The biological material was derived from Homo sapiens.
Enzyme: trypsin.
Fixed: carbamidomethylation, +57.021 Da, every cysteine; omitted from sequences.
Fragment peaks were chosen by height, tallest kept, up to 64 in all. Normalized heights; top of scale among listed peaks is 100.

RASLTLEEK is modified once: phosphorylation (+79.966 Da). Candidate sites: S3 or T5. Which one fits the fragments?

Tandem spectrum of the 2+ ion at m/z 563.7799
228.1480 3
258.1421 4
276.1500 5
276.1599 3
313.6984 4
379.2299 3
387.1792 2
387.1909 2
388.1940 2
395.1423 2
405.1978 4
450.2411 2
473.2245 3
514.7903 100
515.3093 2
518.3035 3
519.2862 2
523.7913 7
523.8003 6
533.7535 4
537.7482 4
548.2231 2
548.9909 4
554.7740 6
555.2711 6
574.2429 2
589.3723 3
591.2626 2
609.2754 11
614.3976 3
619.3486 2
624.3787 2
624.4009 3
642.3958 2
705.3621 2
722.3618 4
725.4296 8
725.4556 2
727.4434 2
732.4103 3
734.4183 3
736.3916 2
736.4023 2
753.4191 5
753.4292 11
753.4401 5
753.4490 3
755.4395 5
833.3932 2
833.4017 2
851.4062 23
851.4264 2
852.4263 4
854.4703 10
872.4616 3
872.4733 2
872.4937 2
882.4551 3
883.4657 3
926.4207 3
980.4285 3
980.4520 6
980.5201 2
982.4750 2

Ion(s) b3 at 395.1423 and y6 at 732.4103: match for S3, no match for T5. The site is S3, that is, RAS(+79.97)LTLEEK.

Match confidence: 98%
Assigned peaks: 228.1480 (b2); 258.1421 (y2-18); 276.1599 (y2); 387.1909 (y3-18); 395.1423 (b3); 405.1978 (y3); 473.2245 (internal-TLEE); 514.7903 (p-98^2); 554.7740 (p-18^2); 555.2711 (p-17^2); 591.2626 (b5-18); 609.2754 (b5); 624.3787 (b6-98); 722.3618 (b6); 732.4103 (y6); 753.4292 (b7-98); 833.3932 (b7-18); 851.4062 (b7); 872.4733 (y8-98); 882.4551 (b8-98); 883.4657 (b8-98 iso1); 980.4520 (b8)